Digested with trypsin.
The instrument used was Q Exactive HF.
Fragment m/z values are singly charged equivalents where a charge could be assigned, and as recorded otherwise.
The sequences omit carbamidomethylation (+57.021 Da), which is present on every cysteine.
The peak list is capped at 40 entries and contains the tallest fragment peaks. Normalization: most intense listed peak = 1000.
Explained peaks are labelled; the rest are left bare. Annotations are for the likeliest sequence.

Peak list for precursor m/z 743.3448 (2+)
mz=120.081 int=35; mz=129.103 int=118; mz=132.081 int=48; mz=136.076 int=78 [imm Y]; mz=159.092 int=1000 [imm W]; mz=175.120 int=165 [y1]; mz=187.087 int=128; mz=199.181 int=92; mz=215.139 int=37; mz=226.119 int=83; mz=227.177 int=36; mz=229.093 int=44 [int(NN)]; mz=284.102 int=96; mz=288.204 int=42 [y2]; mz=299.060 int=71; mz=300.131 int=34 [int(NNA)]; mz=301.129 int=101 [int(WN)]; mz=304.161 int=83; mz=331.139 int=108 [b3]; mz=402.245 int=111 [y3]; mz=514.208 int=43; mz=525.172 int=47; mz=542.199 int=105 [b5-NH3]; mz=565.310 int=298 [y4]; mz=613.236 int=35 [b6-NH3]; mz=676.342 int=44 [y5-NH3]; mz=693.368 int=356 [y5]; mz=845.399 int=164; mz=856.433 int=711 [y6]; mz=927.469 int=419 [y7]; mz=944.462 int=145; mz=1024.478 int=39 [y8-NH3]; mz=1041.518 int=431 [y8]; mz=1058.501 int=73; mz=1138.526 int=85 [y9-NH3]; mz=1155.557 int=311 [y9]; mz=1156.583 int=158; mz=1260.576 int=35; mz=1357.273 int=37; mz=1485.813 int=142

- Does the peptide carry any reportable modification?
  No.

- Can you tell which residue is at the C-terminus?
  Arginine, i.e. R.

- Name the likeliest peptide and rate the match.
  1. SGWNNAYQYNLR	99%

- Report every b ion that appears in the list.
  b3.

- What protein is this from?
  HMG box domain-containing protein (BJF96_g4266, A0A2J8CP06), residues 198 to 209.